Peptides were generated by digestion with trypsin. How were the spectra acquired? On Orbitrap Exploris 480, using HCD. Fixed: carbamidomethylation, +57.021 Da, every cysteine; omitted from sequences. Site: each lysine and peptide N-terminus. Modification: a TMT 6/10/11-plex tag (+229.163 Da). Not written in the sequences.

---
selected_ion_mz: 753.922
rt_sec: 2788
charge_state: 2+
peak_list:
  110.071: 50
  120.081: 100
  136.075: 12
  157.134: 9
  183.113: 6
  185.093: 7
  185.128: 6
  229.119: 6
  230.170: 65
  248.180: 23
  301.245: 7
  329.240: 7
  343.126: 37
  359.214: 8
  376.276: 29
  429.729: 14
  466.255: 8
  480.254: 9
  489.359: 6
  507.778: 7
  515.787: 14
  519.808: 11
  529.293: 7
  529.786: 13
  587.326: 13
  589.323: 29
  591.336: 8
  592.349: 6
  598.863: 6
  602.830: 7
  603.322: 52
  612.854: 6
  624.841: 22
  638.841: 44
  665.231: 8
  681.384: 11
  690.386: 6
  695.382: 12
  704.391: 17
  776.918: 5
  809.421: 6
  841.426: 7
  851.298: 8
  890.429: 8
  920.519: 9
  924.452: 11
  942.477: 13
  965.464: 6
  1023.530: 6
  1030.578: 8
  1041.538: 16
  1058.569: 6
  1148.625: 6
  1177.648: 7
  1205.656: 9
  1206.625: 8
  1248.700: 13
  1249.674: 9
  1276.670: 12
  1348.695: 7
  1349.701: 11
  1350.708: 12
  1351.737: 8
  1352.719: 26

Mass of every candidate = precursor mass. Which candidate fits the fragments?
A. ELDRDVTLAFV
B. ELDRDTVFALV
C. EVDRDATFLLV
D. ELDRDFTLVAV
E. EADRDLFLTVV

B - ELDRDTVFALV. Looking at matched b and y ions, we get 8 for A, 12 for B, 5 for C, 6 for D and 3 for E.

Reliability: 0.99
Peak assignments: 120.081 (imm(F)), 230.170 (cleaved tag), 603.322 (b8^2), 638.841 (b9^2), 1041.538 (b7-17), 429.729 (b5^2), 942.477 (b6-17), 529.786 (b7^2), 587.326 (b3), 695.382 (b10^2), 1276.670 (b9), 920.519 (y8), 480.254 (b6^2), 359.214 (b1), 1030.578 (a7), 841.426 (b5-17), 1148.625 (y10), 1058.569 (b7)